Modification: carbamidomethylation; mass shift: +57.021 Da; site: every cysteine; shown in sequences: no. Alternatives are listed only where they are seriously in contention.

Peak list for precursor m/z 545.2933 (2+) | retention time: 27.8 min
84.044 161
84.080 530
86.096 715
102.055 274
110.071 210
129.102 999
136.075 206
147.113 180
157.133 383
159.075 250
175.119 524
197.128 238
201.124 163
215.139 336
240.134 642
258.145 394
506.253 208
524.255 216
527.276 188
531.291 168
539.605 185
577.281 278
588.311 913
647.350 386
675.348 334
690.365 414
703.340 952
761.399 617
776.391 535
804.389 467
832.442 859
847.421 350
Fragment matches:
y1: 147.113
y4: 506.253
y5: 577.281
y6: 690.365
y7: 761.399
y8: 832.442
b2: 159.075
b3: 258.145
y1-H2O: 129.102
b3-H2O: 240.134
imm(E-H2O): 84.044
imm(K-NH3): 84.080
imm(L/I): 86.096
imm(E): 102.055
Peptide: GTVAALATEEK - 0.99
Modified residues: none | Chemical formula: C46H80N12O18 | Theoretical neutral mass: 1088.5714 Da | Error: +0.6 ppm | Source protein: threonine--tRNA ligase (TGME49_300260, S8EWL8) | Position in protein: 68-78 | Protein's organism: Toxoplasma gondii | Observed mass: 1088.572 Da | Residues whose order the peaks leave open: G1-T2, T8-E10
Further peaks fit a co-eluting peptide: LRFEEEKDGGGLER, charge 3, m/z 545.61; its peaks: y1 175.119, y5 531.291, y6 588.311, b5 675.348, y7 703.340, b6 804.389

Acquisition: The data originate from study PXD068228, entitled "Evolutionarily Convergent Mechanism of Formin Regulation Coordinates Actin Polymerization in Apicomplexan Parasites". Organism of origin: Toxoplasma gondii ME49. Experimental condition: strain: ME49; extract: in-gel tryptic digest. Digested with trypsin. What were the spectra measured on? Orbitrap Eclipse.